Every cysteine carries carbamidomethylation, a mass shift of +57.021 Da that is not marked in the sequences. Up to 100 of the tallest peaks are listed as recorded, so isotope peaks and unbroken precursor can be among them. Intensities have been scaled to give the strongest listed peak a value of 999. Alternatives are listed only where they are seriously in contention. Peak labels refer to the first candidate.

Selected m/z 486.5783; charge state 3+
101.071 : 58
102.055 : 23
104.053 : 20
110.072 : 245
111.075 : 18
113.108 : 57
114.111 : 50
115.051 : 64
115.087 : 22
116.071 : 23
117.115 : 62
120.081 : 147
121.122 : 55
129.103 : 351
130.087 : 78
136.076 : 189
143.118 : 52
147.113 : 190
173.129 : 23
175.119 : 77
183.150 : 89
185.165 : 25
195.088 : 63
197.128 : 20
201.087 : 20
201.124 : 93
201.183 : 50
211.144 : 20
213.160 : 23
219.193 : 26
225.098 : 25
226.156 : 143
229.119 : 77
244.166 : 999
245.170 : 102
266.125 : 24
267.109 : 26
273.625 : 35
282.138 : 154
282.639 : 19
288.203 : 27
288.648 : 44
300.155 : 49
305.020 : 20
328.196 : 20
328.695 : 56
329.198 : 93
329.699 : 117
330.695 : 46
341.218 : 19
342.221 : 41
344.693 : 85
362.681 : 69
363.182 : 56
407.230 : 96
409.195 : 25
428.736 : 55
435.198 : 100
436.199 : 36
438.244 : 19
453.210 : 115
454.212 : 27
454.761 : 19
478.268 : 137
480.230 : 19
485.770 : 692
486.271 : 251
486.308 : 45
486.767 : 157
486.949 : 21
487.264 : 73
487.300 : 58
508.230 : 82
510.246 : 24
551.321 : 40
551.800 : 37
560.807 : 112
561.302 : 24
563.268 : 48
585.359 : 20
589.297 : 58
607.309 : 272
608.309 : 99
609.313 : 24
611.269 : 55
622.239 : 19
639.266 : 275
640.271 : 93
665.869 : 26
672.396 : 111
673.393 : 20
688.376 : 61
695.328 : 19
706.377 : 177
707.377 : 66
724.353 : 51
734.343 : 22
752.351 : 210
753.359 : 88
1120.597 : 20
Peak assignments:
y1 +K	147.11
y2 +P	244.17
y3 +Y	407.23
y4 +A	478.27
y5 +E	607.31
y6 +V	706.38
b2 +GG	115.05
b6	508.23
b7 +M	639.27
b8 +I	752.35
y1-H2O	129.10
y1-NH3	130.09
y2-H2O	226.16
y5-H2O	589.30
y6-H2O	688.38
b3-H2O	225.10
b7-NH3	622.24
b8-H2O	734.34
a6	480.23
a7	611.27
a8	724.35
internal-IV-CO	185.17
internal-GH	195.09
internal-EA	201.09
internal-VE-CO	201.12
internal-IV	213.16
internal-VE	229.12
internal-GHA	266.13
internal-VEA	300.16
imm. Q	101.07
imm. E	102.06
imm. M	104.05
imm. H	110.07
imm. Y	136.08
imm. H isotope	111.08
y2 isotope	245.17
y5 isotope	608.31
y5 2nd isotope	609.31
b7 isotope	640.27
y6 isotope	707.38
b8 isotope	753.36
Top candidate: GGQGHAMIVEAYPK, near certain
Mods: none
Elemental formula: C64H100N18O19S
Calculated mass: 1456.7133 Da
Precursor mass error: -0.1 ppm
Share of listed intensity explained: 55%
Source protein: Trifunctional enzyme subunit beta, mitochondrial (HADHB, P55084)
Protein's organism: Homo sapiens
Observed mass: 1456.713 Da
Order not fixed by the main ion series: Q3-A6

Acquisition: The sample derives from Homo sapiens. Experimental condition: material: kidney tissue; method: LC-MS/MS, Q Exactive HF. The experiment used HCD for fragmentation.